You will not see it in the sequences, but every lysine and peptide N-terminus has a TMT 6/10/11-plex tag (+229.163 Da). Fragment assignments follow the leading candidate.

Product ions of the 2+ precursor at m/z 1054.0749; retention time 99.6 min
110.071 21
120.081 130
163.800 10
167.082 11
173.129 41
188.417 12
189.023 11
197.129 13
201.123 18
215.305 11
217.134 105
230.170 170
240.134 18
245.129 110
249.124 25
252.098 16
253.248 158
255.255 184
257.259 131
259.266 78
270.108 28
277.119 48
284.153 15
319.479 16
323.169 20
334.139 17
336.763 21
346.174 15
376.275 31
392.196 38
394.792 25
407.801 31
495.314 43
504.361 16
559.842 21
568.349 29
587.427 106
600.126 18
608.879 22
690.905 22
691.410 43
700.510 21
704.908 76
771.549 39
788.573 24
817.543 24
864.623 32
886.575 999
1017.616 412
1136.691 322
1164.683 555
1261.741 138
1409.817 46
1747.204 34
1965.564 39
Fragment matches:
mz,ion
587.427,b1
700.510,b2
771.549,b3
886.575,b4
1017.616,b5
1164.683,b6
1261.741,b7
704.908,b8 2+
1136.691,a6
173.129,TV-CO internal
201.123,TV internal
217.134,FP-CO internal
245.129,FP internal
249.124,FE-CO internal
277.119,FE internal
334.139,FEG internal
392.196,FPF internal
120.081,Imm-F
230.170,cleaved tag
Peptide candidates: {"KIADMFPFFEGTVF": 0.99}
Elemental formula: C97[13C]8H153N17[15N]2O24S; Mass error: +4.1 ppm; Bond coverage: 8 of 13; Neutral mass: 2106.135 Da; Order taken from the database: F9-F14

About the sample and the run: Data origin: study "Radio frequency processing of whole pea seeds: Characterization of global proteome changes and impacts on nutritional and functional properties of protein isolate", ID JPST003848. Taxonomy: Lathyrus oleraceus subsp. oleraceus. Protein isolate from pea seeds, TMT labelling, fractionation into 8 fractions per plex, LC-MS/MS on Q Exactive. Sample details: material: seed protein isolate. Digestion: trypsin. What were the spectra measured on? Q Exactive.